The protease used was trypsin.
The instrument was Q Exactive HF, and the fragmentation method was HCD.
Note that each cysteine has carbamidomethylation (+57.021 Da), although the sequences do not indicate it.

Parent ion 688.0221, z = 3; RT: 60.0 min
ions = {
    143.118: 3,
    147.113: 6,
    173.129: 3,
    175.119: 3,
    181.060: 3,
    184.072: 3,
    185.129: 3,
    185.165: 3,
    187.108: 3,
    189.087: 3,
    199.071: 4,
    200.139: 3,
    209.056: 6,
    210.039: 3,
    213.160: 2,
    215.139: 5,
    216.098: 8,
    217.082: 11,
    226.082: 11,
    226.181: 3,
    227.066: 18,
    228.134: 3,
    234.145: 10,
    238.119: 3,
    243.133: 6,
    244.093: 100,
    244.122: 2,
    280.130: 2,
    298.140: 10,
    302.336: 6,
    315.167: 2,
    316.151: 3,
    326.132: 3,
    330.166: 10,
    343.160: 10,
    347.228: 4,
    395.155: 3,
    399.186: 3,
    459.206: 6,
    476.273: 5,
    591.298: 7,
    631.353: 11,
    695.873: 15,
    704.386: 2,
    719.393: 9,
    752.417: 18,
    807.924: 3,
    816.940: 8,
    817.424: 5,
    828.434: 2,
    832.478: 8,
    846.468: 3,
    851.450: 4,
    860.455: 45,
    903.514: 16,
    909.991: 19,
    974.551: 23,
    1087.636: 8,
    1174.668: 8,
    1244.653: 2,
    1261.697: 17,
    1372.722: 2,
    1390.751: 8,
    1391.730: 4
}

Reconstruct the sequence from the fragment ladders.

A precursor at m/z 688.0221 with charge 3+ means a neutral mass of 2061.044 Da.

Take water plus a proton (19.018) as the start and read the y series from the C-terminus:
y1 147.113: +128.095 = K
y2 234.145: +87.032 = S
y3 347.228: +113.083 = L/I
y4 476.273: +129.045 = E
y5 591.298: +115.025 = D
y6 719.393: +128.095 = K
y7 832.478: +113.085 = L/I
y8 903.514: +71.036 = A
y9 974.551: +71.037 = A
y10 1087.636: +113.085 = L/I
y11 1174.668: +87.032 = S
y12 1261.697: +87.029 = S
y13 1390.751: +129.054 = E
From the final y ion to the full peptide (MH+): 671.30 = a gap of unknown composition

The b series goes from the N-terminus, and its starting value is a proton (1.007):
b2 244.093: +243.086 = perhaps D + Q, or E + N, or G + W (order unknown)
b3 343.160: +99.067 = V

Joining the ladders at b 343.160 and y 1390.751: 329.15 = a gap of unknown composition

Result: <243.086>V<329.15>ESSLAALKDELSK, incomplete where a mass is shown. Mass does not tell L from I, so L stands for either.

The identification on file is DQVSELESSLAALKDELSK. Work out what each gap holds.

The gap of 243.086 is DQ, calculated 243.086.
The gap of 329.15 is SEL, calculated 329.159.
Peptide mass: 2061.048 Da (calculated).

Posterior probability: 99%
Fragment annotation:
  147.113 y1
  234.145 y2
  347.228 y3
  476.273 y4
  591.298 y5
  719.393 y6
  832.478 y7
  903.514 y8
  974.551 y9
  1087.636 y10
  1174.668 y11
  1261.697 y12
  631.353 y12^2
  1390.751 y13
  695.873 y13^2
  752.417 y14^2
  816.940 y15^2
  860.455 y16^2
  909.991 y17^2
  244.093 b2
  343.160 b3
  1372.722 y13-H2O
  851.450 y16-H2O^2
  226.082 b2-H2O
  227.066 b2-NH3
  326.132 b3-NH3
  216.098 a2
  315.167 a3
  185.129 int LA
  187.108 int VS
  189.087 int SE-CO
  199.071 int SE-H2O
  200.139 int QV-CO
  215.139 int EL-CO
  217.082 int SE
  228.134 int QV
  243.133 int EL
  298.140 int VSE-H2O
  316.151 int VSE
  330.166 int SEL
  459.206 int SELE